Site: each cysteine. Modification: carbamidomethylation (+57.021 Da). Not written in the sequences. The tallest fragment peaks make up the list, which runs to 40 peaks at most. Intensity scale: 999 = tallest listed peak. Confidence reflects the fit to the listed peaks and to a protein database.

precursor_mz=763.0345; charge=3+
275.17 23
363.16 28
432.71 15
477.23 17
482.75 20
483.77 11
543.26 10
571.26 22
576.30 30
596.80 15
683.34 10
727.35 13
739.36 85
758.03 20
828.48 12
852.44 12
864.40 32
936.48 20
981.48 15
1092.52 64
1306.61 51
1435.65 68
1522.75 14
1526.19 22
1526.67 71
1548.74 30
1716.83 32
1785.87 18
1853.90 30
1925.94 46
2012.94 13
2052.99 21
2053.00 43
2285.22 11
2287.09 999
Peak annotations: 2287.09 = parent+, 739.36 = y7+, 1435.65 = b13+, 1092.52 = b10+, 1306.61 = b12+, 2053.00 = y19+, 1716.83 = y16+, 864.40 = b8+, 1548.74 = b14+, 1853.90 = y17+, 576.30 = y6+, 363.16 = b3+, 275.17 = y3+, 571.26 = b5+, 477.23 = y5+, 432.71 = b8++, 981.48 = y9+, 2012.94 = b18+, 727.35 = b7+, 852.44 = y8+, 543.26 = a5+
Best hit: AYQAHGVHVEVDEIYVSDGAK, very strong, 99%
Modified residues: none
Molecular formula: C101H151N27O34
Share of listed intensity explained: 84%
Bond coverage: 13 of 20
Protein: LL-diaminopimelate aminotransferase (Amuc_1185, B2URC5)
Location: 209-229
Precursor neutral mass: 2286.082 Da
Order taken from the database: A1-Y2, G6-V7, V9-E10, V11-D12, S17-D18, G19-K21

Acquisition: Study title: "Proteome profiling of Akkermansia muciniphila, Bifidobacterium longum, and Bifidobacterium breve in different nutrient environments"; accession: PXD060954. Derived from Akkermansia muciniphila ATCC BAA-835. Experimental condition: strain: ATCC BAA-835; treatment: monoculture; medium: BHI base medium; material: cell pellet; time: 24 h. The protease here was trypsin. For these measurements the instrument was timsTOF Pro.